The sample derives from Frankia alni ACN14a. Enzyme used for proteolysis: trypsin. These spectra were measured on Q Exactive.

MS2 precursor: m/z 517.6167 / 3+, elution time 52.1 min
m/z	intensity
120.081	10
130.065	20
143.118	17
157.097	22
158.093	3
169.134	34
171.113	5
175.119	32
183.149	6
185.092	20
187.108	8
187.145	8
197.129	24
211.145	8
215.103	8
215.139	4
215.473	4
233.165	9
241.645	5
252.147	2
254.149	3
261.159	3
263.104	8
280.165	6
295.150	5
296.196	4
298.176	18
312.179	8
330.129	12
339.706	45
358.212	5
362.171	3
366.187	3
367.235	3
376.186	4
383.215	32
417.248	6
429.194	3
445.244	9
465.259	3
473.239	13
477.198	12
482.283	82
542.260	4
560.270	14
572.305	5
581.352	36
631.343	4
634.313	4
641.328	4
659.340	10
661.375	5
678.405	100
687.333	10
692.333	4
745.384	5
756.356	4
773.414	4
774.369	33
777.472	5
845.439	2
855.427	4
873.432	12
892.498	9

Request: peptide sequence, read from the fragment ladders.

Neutral mass 1549.828 Da (precursor m/z 517.6167, 3+).

From a start of water plus a proton (19.018), the y ions read from the C-terminal end:
y1 175.119: +156.101 = R
y2 312.179: +137.060 = H
y3 383.215: +71.036 = A
y4 482.283: +99.068 = V
y5 581.352: +99.069 = V
y6 678.405: +97.053 = P
y7 777.472: +99.067 = V
y8 892.498: +115.026 = D
Between the last y ion and the whole peptide (MH+): 658.34 = residues not identified by this step

b ladder from the N-terminus, baseline proton = 1.007:
b2 185.092: +184.085 = a gap that may be P + S (this step gives no order)
b3 298.176: +113.084 = L/I
b4 445.244: +147.068 = F
b5 560.270: +115.026 = D
b6 659.340: +99.070 = V
b7 774.369: +115.029 = D
b8 873.432: +99.063 = V

From these steps alone: {184.085}LFDVDVPVVAHR. Each L may be isoleucine.

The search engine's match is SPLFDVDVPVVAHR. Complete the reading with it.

The gap of 184.085 is SP, calculated 184.085.
Peptide mass: 1549.825 Da (calculated).

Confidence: 95%
Fragment annotation: 120.081 = immonium F | 143.118 = VA-CO internal | 157.097 = a2 | 158.093 = y1-NH3 | 169.134 = VP-CO internal | 171.113 = VA internal | 175.119 = y1 | 183.149 = PL-CO internal | 185.092 = b2 | 187.108 = DV-CO internal | 197.129 = VP internal | 211.145 = PL internal | 215.103 = DV internal | 233.165 = LF-CO internal | 241.645 = y4²⁺ | 261.159 = LF internal | 263.104 = FD internal | 280.165 = b3-H2O | 295.150 = y2-NH3 | 296.196 = VPV internal | 298.176 = b3 | 312.179 = y2 | 330.129 = DVD internal | 339.706 = y6²⁺ | 358.212 = PLF internal | 362.171 = FDV internal | 366.187 = y3-NH3 | 367.235 = PVVA internal | 376.186 = LFD internal | 383.215 = y3 | 417.248 = a4 | 445.244 = b4 | 465.259 = y4-NH3 | 473.239 = PLFD internal | 477.198 = FDVD internal | 482.283 = y4 | 542.260 = b5-H2O | 560.270 = b5 | 572.305 = PLFDV internal | 581.352 = y5 | 631.343 = a6 | 641.328 = b6-H2O | 659.340 = b6 | 661.375 = y6-NH3 | 678.405 = y6 | 687.333 = PLFDVD internal | 756.356 = b7-H2O | 774.369 = b7 | 777.472 = y7 | 845.439 = a8 | 855.427 = b8-H2O | 873.432 = b8 | 892.498 = y8